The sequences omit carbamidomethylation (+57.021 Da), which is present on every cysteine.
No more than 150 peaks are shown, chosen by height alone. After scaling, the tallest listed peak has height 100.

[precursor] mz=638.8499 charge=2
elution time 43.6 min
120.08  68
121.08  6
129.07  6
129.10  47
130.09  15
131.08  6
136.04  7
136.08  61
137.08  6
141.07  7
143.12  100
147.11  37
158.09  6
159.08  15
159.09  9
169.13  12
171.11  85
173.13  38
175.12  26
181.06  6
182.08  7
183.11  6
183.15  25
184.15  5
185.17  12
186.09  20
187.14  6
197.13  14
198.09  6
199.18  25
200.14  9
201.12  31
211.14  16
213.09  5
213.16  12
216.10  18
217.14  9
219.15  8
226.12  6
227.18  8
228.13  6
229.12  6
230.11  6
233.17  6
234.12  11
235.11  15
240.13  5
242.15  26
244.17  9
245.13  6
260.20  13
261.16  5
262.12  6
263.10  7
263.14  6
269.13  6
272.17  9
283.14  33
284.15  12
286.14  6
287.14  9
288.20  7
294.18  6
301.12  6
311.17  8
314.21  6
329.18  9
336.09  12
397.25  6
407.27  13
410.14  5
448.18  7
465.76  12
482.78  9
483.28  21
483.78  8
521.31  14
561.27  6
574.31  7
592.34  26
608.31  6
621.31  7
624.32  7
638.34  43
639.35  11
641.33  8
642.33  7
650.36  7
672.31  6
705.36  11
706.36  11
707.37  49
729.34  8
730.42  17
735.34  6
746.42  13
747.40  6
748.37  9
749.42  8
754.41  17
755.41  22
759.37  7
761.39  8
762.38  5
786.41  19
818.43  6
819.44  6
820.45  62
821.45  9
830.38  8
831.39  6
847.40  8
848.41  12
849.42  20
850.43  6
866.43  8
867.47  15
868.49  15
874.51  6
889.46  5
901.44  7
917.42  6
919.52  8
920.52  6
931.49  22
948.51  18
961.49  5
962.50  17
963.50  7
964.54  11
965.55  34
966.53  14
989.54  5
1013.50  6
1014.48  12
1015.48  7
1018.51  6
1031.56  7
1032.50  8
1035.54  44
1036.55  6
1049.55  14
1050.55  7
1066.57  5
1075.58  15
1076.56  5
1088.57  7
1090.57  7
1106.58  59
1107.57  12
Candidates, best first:
1. AVASQLDANFLK (confidence 99%)
Modifications: none
Chemical formula: C57H93N15O18
Calculated mass: 1275.6823 Da
Error: +2.3 ppm
Matched intensity: 38%
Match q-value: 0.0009
Neutral mass: 1275.685 Da
Peak annotations: 147.11 [y1] | 260.20 [y2] | 407.27 [y3] | 521.31 [y4] | 592.34 [y5] | 707.37 [y6] | 820.45 [y7] | 948.51 [y8] | 1035.54 [y9] | 1106.58 [y10] | 171.11 [b2] | 242.15 [b3] | 329.18 [b4] | 129.10 [y1-18] | 130.09 [y1-17] | 931.49 [y8-17] | 465.76 [y8-18^2] | 1018.51 [y9-17] | 1088.57 [y10-18] | 311.17 [b4-18] | 143.12 [a2] | 269.13 [int(ASQ-18)] | 287.14 [int(ASQ)] | 301.12 [int(DAN)] | 448.18 [int(DANF)] | 120.08 [imm(F)] | 121.08 [imm(F) isotope] | 821.45 [y7 isotope] | 1036.55 [y9 isotope]

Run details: Metaproteomic survey of the coral holobiont in nine reef-building coral species sampled as apparently healthy colonies or colonies with Stony Coral Tissue Loss Disease (SCTLD), to find molecular traits of disease progression shared across species. The runs here cover six species. Experimental condition: organism: Meandrina meandrites; material: coral nubbin (tissue with skeleton). Cleaved with trypsin. Instrument of acquisition: Orbitrap Fusion Lumos.